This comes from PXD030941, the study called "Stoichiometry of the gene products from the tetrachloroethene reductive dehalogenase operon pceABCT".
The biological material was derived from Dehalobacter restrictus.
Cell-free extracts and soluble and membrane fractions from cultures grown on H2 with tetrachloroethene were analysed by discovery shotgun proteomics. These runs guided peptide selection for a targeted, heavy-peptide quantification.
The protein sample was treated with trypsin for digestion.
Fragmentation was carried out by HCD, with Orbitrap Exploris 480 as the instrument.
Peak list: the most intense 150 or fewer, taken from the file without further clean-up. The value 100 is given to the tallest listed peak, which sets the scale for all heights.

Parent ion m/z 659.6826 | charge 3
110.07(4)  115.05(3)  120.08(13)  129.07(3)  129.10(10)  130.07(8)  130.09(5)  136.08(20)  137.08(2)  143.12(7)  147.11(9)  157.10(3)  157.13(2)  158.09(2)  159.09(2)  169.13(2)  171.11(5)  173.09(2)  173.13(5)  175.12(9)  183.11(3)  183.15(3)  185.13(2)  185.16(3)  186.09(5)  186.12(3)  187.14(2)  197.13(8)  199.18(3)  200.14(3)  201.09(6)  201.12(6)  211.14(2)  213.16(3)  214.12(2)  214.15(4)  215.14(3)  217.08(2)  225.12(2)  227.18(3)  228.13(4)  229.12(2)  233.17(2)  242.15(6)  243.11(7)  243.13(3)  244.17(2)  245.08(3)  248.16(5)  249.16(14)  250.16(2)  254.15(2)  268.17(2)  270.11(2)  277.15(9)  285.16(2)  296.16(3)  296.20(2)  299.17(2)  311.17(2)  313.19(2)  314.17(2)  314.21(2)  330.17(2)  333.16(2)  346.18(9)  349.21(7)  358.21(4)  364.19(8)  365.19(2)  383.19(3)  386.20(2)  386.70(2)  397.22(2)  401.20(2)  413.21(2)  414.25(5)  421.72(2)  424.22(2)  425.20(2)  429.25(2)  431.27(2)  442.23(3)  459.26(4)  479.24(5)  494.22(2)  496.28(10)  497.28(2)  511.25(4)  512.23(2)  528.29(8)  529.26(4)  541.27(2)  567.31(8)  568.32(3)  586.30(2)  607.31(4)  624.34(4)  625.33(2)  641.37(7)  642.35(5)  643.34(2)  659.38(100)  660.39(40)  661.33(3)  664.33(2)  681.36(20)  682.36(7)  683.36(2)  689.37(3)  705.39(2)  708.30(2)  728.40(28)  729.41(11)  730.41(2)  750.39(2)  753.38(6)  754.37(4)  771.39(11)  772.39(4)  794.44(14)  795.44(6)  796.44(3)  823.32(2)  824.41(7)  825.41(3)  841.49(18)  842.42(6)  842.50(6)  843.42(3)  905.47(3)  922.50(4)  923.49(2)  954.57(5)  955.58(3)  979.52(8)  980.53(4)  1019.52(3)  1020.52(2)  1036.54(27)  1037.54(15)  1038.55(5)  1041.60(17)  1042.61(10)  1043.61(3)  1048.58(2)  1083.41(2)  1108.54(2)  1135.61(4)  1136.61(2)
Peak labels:
120.08: immonium F
129.10: y1-H2O
130.09: y1-NH3
147.11: y1
214.12: VGG internal
214.15: a2
225.12: b2-NH3
228.13: AVG internal
242.15: b2
243.11: GGQ internal
248.16: y2
285.16: AVGG internal
296.16: b3-NH3
299.17: GQI internal
313.19: b3
314.17: LAE internal
330.17: ESL internal
333.16: NAF internal
349.21: y3
401.20: LAES internal
413.21: GQIN internal
424.22: b4-H2O
425.20: b4-NH3
442.23: b4
496.28: y4
497.28: y4 iso1
511.25: b5-H2O
512.23: b5-NH3
529.26: b5
567.31: y5
568.32: y5 iso1
624.34: b6-H2O
642.35: b6
664.33: y6-NH3
681.36: y6
682.36: y6 iso1
683.36: y6 iso2
753.38: b7-H2O
754.37: b7-NH3
771.39: b7
772.39: b7 iso1
794.44: y7
795.44: y7 iso1
824.41: b8-H2O
825.41: b8-H2O iso1
842.42: b8
905.47: y8-NH3
922.50: y8
979.52: y9
980.53: y9 iso1
1019.52: y10-NH3
1020.52: y10-NH3 iso1
1036.54: y10
1037.54: y10 iso1
1038.55: y10 iso2
1135.61: y11
1136.61: y11 iso1
Leading candidate: QLAESLEAVGGQINAFTTK
P(correct): 0.99
Other possibilities: none in contention
Elemental formula: C86H141N23O30
Share of listed intensity explained: 37%
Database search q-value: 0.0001
Protein: Insulinase family protein (GQ588_05955, A0A857DJ78)
Residues: 63-81
Neutral mass: 1976.026 Da
Residues whose order the peaks leave open: Q1-L2